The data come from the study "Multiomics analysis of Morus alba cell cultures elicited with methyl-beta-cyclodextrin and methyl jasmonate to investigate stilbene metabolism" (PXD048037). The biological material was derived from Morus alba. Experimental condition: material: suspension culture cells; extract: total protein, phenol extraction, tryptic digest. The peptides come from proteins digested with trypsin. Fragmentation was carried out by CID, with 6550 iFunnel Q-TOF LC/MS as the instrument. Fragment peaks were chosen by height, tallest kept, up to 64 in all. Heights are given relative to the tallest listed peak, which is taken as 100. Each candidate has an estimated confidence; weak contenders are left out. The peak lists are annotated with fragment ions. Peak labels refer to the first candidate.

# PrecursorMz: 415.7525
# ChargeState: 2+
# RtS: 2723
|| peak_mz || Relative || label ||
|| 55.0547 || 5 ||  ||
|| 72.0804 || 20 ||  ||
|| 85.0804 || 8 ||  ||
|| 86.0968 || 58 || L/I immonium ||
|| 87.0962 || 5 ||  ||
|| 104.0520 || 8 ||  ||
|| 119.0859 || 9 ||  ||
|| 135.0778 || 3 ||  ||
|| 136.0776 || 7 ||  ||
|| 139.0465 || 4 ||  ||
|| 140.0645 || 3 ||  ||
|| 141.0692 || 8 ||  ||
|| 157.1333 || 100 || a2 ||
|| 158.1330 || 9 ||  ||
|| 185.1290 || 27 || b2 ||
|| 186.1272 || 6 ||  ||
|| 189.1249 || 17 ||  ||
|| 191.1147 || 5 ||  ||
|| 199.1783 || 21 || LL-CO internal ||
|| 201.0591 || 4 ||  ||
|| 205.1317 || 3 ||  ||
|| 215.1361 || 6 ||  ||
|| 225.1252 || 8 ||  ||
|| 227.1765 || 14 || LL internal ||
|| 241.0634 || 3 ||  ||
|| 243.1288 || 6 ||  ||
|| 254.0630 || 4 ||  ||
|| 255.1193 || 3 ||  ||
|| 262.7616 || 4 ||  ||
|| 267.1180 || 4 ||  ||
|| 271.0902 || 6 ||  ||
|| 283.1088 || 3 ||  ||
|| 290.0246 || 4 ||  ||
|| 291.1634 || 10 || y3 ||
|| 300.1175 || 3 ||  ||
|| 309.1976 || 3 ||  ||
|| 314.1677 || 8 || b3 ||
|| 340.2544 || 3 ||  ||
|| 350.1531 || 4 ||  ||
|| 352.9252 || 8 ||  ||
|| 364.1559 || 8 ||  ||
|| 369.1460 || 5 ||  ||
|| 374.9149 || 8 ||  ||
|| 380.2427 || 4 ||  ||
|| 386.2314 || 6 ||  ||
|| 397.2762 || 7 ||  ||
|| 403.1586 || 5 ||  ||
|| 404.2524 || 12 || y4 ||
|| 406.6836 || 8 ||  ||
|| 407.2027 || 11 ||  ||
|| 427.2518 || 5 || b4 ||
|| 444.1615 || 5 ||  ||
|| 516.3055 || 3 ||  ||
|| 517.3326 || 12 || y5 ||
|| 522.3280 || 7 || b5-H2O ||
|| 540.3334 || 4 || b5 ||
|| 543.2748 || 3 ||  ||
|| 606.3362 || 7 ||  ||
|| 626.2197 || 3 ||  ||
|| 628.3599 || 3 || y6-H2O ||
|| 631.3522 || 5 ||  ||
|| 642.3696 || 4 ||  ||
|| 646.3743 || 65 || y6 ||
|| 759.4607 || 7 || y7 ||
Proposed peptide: AIELLSGK (firm, 98%)
Mods: none; Molecular formula: C37H67N9O12; Monoisotopic mass: 829.4909 Da; Error: -0.6 ppm; Intensity explained: 55%; Backbone bonds with an ion: 5 of 7; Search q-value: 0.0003; Protein match: DUF642 domain-containing protein (L484_021680, W9S6P4); Residues: 241-248; Measured neutral mass: 829.490 Da; Order not shown by the fragments: S6-K8